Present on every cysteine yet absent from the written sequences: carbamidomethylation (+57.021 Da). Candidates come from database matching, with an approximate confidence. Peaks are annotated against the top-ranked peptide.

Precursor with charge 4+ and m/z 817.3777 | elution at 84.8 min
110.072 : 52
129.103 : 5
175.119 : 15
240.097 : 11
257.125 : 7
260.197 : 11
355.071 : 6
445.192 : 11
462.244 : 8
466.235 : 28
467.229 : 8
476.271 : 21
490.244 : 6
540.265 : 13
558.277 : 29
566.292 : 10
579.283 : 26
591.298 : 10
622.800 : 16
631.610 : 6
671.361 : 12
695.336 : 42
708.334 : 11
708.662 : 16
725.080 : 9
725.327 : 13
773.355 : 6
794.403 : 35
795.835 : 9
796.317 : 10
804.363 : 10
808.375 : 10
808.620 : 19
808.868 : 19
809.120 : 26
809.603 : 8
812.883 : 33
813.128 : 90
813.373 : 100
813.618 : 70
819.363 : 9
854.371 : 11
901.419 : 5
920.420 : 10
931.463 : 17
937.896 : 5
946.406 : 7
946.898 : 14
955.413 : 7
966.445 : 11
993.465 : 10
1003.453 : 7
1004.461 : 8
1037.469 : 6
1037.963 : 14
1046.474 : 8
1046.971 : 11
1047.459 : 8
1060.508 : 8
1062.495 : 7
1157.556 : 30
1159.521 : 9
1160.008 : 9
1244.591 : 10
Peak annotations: 110.07 = imm H; 175.12 = y1; 240.10 = b2-NH3; 257.13 = b2; 466.24 = y7^2; 467.23 = y3; 490.24 = b4-NH3; 566.29 = y4; 579.28 = y9^2; 622.80 = y10^2; 695.34 = y5; 708.66 = y18^3; 725.08 = y25^4; 725.33 = y25^4 isotope; 773.36 = y20^3; 794.40 = y6; 804.36 = b7-NH3; 812.88 = parent-H2O^4; 813.13 = parent-NH3^4; 813.37 = parent-NH3^4 isotope; 813.62 = parent-NH3^4 2nd isotope; 901.42 = y15^2; 931.46 = y7; 946.41 = b17-H2O^2; 946.90 = b17-NH3^2; 955.41 = b17^2; 966.45 = y25^3; 1003.45 = b18-NH3^2; 1046.47 = b19-H2O^2; 1046.97 = b19-NH3^2; 1060.51 = y8; 1062.50 = y18^2; 1157.56 = y9; 1159.52 = y20^2; 1160.01 = b21-NH3^2; 1244.59 = y10
Proposed peptide: QQLHGQEQGHHGQEEQ(+0.98)GLSPEHVEVYER (low, 60%) / QQLHGQEQGHHGQ(+0.98)EEQGLSPEHVEVYER (very low, 10%) / QQLHGQ(+0.98)EQGHHGQEEQGLSPEHVEVYER (very low, 10%) / QQLHGQEQ(+0.98)GHHGQEEQGLSPEHVEVYER (very low, 10%)
Localization is not certain.
From protein: Protamine-2 (PRM2, P04554)
Observed mass: 3265.482 Da

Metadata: Sample species: Homo sapiens. Conditions of this sample: material: ejaculated spermatozoa. The proteins underwent trypsin digestion. Acquired with HCD fragmentation.